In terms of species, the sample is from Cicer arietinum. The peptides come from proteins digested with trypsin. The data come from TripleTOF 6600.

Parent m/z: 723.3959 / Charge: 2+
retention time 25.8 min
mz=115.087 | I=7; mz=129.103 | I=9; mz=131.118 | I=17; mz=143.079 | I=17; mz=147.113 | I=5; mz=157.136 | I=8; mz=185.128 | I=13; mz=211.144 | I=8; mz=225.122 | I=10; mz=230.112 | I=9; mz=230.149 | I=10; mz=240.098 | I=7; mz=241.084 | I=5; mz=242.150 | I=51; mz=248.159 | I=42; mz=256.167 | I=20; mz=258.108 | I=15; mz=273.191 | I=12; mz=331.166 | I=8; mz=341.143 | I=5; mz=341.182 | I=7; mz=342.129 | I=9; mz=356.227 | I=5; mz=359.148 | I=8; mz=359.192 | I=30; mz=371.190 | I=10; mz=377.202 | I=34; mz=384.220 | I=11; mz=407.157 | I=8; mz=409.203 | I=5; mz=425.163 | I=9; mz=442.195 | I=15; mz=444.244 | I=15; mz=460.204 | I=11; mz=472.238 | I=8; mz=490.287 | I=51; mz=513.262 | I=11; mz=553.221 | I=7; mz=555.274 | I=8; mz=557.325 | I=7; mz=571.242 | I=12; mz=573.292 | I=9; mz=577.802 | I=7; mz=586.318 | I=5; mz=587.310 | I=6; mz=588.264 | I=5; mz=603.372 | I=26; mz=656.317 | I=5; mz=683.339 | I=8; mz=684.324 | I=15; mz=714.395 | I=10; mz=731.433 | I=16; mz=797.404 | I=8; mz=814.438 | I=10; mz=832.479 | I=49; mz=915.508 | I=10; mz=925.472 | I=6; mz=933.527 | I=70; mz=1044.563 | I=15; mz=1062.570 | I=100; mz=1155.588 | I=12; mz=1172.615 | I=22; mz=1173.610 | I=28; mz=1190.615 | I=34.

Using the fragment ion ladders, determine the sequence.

The precursor sits at m/z 723.3959 with charge 2+, so the neutral mass is 1444.777 Da.

With water plus a proton (19.018) as the starting point, the y ladder from the C-terminus reads:
y1 147.113: +128.095 = K
y2 248.159: +101.046 = T
y3 377.202: +129.043 = E
y4 490.287: +113.085 = L/I
y5 603.372: +113.085 = L/I
y6 731.433: +128.061 = Q
y7 832.479: +101.046 = T
y8 933.527: +101.048 = T
y9 1062.570: +129.043 = E
y10 1190.615: +128.045 = Q
Last y ion to MH+: 255.17 = a gap (could be R + V, in either order)

b ions read from the N-terminal end; the starting point is a proton (1.007):
b2 143.079: +142.072 = perhaps A + A
b3 256.167: +113.088 = L/I
b4 384.220: +128.053 = Q
b5 513.262: +129.042 = E

Putting the steps together: [142.072 Da]LQETTQLLETK. This is not a full sequence. Any L could be I.

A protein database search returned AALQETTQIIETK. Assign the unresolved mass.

142.072: AA, 142.074 by calculation
Its calculated mass is 1444.777 Da, and the precursor gives 1444.777.

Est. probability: 99%
Explained peaks:
- 147.113: y1
- 248.159: y2
- 377.202: y3
- 490.287: y4
- 603.372: y5
- 731.433: y6
- 832.479: y7
- 933.527: y8
- 1062.570: y9
- 1190.615: y10
- 143.079: b2
- 256.167: b3
- 384.220: b4
- 513.262: b5
- 129.103: y1-H2O
- 230.149: y2-H2O
- 359.192: y3-H2O
- 915.508: y8-H2O
- 1044.563: y9-H2O
- 1172.615: y10-H2O
- 1173.610: y10-NH3
- 587.310: y10-NH3 2+
- 115.087: a2
- 356.227: a4
- 714.395: parent-H2O 2+
- 185.128: int. AL
- 230.112: int. TQ
- 240.098: int. QE-H2O
- 242.150: int. LQ
- 258.108: int. QE
- 371.190: int. LQE
- 444.244: int. TTQI
- 460.204: int. QETT
- 472.238: int. LQET